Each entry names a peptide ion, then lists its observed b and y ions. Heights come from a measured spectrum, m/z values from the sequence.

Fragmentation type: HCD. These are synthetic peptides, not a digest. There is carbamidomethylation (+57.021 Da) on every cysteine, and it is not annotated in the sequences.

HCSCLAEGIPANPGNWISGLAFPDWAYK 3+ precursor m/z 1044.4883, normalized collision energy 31
• 147.113;44 <y1>
• 310.176;40 <y2>
• 381.213;45 <y3>
• 567.293;148 <y4>
• 658.244;45 <b5>
• 729.281;67 <b6>
• 779.372;524 <y6>
• 858.323;131 <b7>
• 882.883;181 <b16^2>
• 911.452;52 <y16^2>
• 915.345;195 <b8>
• 926.441;308 <y7>
• 997.478;235 <y8>
• 1028.429;999 <b9>
• 1052.518;45 <y19^2>
• 1167.583;183 <y10>
• 1254.615;420 <y11>
• 1310.562;179 <b12>
• 1367.699;143 <y12>
• 1578.679;41 <b15>

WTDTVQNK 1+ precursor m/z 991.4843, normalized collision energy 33
• 147.113;122 <y1>
• 261.156;511 <y2>
• 288.134;387 <b2>
• 389.214;999 <y3>
• 403.161;406 <b3>
• 488.283;465 <y4>
• 504.209;751 <b4>
• 589.330;606 <y5>
• 603.277;327 <b5>
• 704.357;448 <y6>
• 731.336;173 <b6>
• 805.405;210 <y7>
• 845.379;64 <b7>

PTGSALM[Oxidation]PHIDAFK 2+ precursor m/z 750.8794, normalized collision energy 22
• 147.113;84 <y1>
• 343.161;121 <b4>
• 365.218;176 <y3>
• 414.198;142 <b5>
• 480.245;86 <y4>
• 527.282;160 <b6>
• 651.829;384 <y12^2>
• 674.318;503 <b7>
• 677.827;130 <b13^2>
• 702.353;367 <y13^2>
• 827.441;999 <y7>
• 974.476;289 <y8>
• 1021.514;108 <b10>
• 1087.560;140 <y9>

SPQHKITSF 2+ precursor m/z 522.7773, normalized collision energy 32
• 166.086;999 <y1>
• 185.092;345 <b2>
• 253.118;878 <y2>
• 354.166;300 <y3>
• 396.722;397 <b7^2>
• 430.735;152 <y7^2>
• 440.238;371 <b8^2>
• 450.210;176 <b4>
• 479.261;828 <y8^2>
• 578.305;219 <b5>
• 595.345;258 <y5>
• 691.389;381 <b6>
• 732.404;617 <y6>
• 792.436;153 <b7>

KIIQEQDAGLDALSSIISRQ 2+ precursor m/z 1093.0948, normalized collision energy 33
• 147.076;216 <y1>
• 242.186;237 <b2>
• 303.178;190 <y2>
• 355.270;539 <b3>
• 390.210;780 <y3>
• 483.329;179 <b4>
• 503.294;673 <y4>
• 606.317;39 <b11^2>
• 612.372;324 <b5>
• 616.378;240 <y5>
• 641.836;70 <b12^2>
• 703.410;420 <y6>
• 740.430;216 <b6>
• 790.442;918 <y7>
• 855.457;607 <b7>
• 898.494;75 <b17^2>
• 903.526;398 <y8>
• 915.963;31 <y17^2>
• 926.494;263 <b8>
• 972.505;69 <y18^2>
• 974.563;999 <y9>
• 983.516;112 <b9>
• 1020.060;216 <b19^2>
• 1089.590;673 <y10>
• 1096.600;145 <b10>
• 1202.674;182 <y11>
• 1211.627;202 <b11>
• 1259.695;722 <y12>
• 1282.664;68 <b12>
• 1330.733;637 <y13>
• 1395.748;51 <b13>
• 1445.759;207 <y14>
• 1573.818;32 <y15>

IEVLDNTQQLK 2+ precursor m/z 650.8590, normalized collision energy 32
• 147.113;118 <y1>
• 243.134;999 <b2>
• 260.197;85 <y2>
• 342.202;243 <b3>
• 388.255;86 <y3>
• 455.286;9 <b4>
• 480.261;25 <y8^2>
• 516.314;54 <y4>
• 529.796;18 <y9^2>
• 570.313;10 <b5>
• 617.362;81 <y5>
• 731.405;149 <y6>
• 846.432;388 <y7>
• 959.516;367 <y8>
• 1058.584;313 <y9>
• 1187.627;74 <y10>

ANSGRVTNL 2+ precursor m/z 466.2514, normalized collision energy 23
• 132.102;155 <y1>
• 186.087;439 <b2>
• 246.145;196 <y2>
• 273.119;73 <b3>
• 347.193;54 <y3>
• 373.711;39 <y7^2>
• 400.704;112 <b8^2>
• 430.733;129 <y8^2>
• 446.261;16 <y4>
• 486.242;34 <b5>
• 585.310;75 <b6>
• 659.383;254 <y6>
• 686.358;272 <b7>
• 746.416;999 <y7>
• 800.401;257 <b8>
• 860.458;48 <y8>

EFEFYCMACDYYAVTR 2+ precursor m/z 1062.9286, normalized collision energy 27
• 276.167;328 <y2>
• 277.118;305 <b2>
• 375.235;122 <y3>
• 406.161;248 <b3>
• 446.272;140 <y4>
• 609.336;84 <y5>
• 772.399;94 <y6>
• 887.426;259 <y7>
• 1047.456;555 <y8>
• 1118.494;654 <y9>
• 1249.534;487 <y10>
• 1409.565;999 <y11>
• 1572.628;514 <y12>

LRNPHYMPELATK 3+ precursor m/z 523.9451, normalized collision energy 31
• 147.113;282 <y1>
• 248.160;150 <y2>
• 309.677;577 <b5^2>
• 319.198;108 <y3>
• 329.692;117 <y6^2>
• 384.235;99 <b3>
• 391.209;999 <b6^2>
• 432.282;108 <y4>
• 456.729;382 <b7^2>
• 481.288;76 <b4>
• 505.255;34 <b8^2>
• 545.273;21 <y9^2>
• 569.777;378 <b9^2>
• 593.800;33 <y10^2>
• 618.347;616 <b5>
• 626.319;186 <b10^2>
• 658.377;938 <y6>
• 661.837;173 <b11^2>
• 712.361;37 <b12^2>
• 781.410;114 <b6>
• 789.417;393 <y7>
• 912.451;240 <b7>
• 952.481;283 <y8>